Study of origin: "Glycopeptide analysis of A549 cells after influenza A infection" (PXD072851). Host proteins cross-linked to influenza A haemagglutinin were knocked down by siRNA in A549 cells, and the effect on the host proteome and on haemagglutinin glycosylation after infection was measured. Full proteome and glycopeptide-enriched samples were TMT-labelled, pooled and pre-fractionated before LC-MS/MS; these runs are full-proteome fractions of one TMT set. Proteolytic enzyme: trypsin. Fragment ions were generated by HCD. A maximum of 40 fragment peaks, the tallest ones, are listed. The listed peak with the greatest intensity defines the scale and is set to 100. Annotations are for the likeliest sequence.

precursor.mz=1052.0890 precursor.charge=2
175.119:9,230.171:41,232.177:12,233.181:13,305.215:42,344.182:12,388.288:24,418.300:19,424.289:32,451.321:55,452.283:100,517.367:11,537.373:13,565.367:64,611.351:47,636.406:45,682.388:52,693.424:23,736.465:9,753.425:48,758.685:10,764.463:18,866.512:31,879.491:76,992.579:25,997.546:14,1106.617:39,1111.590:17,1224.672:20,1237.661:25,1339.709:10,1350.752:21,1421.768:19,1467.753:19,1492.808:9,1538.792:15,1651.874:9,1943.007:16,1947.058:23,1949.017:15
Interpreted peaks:
y1 +K(+304.21): 451.321
y2 +C(+57.02): 611.351
y3 +A: 682.388
y4 +A: 753.425
y5 +L: 866.512
y6 +M: 997.546
y7 +N: 1111.590
y8 +I: 1224.672
y9 +D: 1339.709
y11 +GA: 1467.753
y12 +A: 1538.792
y13 +I: 1651.874
b1 +(+304.21)-F: 452.283
b2 +I: 565.367
b3 +A: 636.406
b4 +G: 693.424
b5 +A: 764.463
b6 +D: 879.491
b7 +I: 992.579
b8 +N: 1106.617
b9 +M: 1237.661
b10 +L: 1350.752
b11 +A: 1421.768
b12 +A: 1492.808
a1: 424.289
a2: 537.373
a5: 736.465
whole tag: 305.215
Putative peptide: (+304.21)-FIAGADINMLAAC(+57.02)K(+304.21)
Estimated confidence: very high, 99%
PTMs: a TMTpro tag on the N-terminus, carbamidomethylation on C13 and a TMTpro tag on K14 | Share of listed intensity explained: 81% | Bond coverage: 13 of 13 | Protein: Trifunctional enzyme subunit alpha, mitochondrial (HADHA, P40939) | Measured neutral mass: 2102.163 Da | Order not shown by the fragments: none